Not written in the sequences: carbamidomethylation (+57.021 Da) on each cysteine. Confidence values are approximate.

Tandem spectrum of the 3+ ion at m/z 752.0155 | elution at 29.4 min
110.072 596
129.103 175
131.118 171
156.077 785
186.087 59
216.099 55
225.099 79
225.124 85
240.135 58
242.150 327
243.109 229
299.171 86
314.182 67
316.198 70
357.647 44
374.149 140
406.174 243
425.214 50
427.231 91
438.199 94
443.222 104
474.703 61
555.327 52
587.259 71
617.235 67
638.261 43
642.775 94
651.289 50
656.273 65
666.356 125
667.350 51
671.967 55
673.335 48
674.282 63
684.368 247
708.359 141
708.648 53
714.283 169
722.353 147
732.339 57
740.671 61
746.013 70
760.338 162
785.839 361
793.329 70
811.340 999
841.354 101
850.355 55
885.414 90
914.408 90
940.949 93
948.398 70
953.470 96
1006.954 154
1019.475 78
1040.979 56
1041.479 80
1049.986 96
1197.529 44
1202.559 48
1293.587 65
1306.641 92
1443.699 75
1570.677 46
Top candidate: LQGQKEPGDQGPAHPPGADMSH - confident
PTMs: none; Chemical formula: C94H144N30O33S; Precursor error: +0.6 ppm; Explained intensity: 80%; Bonds covered: 14 of 21; Source protein: Small ribosomal subunit protein uS2m (MRPS2, Q9Y399); Species: Homo sapiens; Neutral mass: 2253.025 Da; Order taken from the database: L1-Q2, P7-D9, G11-A13, G17-D19
Peak assignments: 110.07: imm H | 156.08: y(1) | 186.09: int(QG) | 225.10: y(2)-18 | 225.12: b(2)-17 | 242.15: b(2) | 243.11: y(2) | 299.17: b(3) | 314.18: int(GQK) | 357.65: y(7)^2+ | 374.15: y(3) | 406.17: y(8)^2+ | 427.23: b(4) | 438.20: int(PPGAD) | 443.22: int(GQKE) | 474.70: y(9)^2+ | 555.33: b(5) | 587.26: y(12)^2+ | 617.24: y(6) | 642.78: y(13)-17^2+ | 651.29: y(13)^2+ | 666.36: b(6)-18 | 684.37: b(6) | 714.28: y(7) | 722.35: b(14)^2+ | 746.01: parent-18^3+ | 785.84: y(16)^2+ | 793.33: y(8)-18 | 811.34: y(8) | 841.35: y(17)-18^2+ | 850.36: y(17)^2+ | 914.41: y(18)^2+ | 940.95: b(19)^2+ | 948.40: y(9) | 953.47: b(9) | 1006.95: y(20)^2+ | 1040.98: b(21)-18^2+ | 1041.48: b(21)-17^2+ | 1049.99: b(21)^2+ | 1306.64: b(13) | 1443.70: b(14) | 1570.68: y(16)

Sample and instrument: Biological source: Homo sapiens. Sample conditions: material: bladder tissue; method: LC-MS/MS, Q Exactive HF. Fragmented using HCD.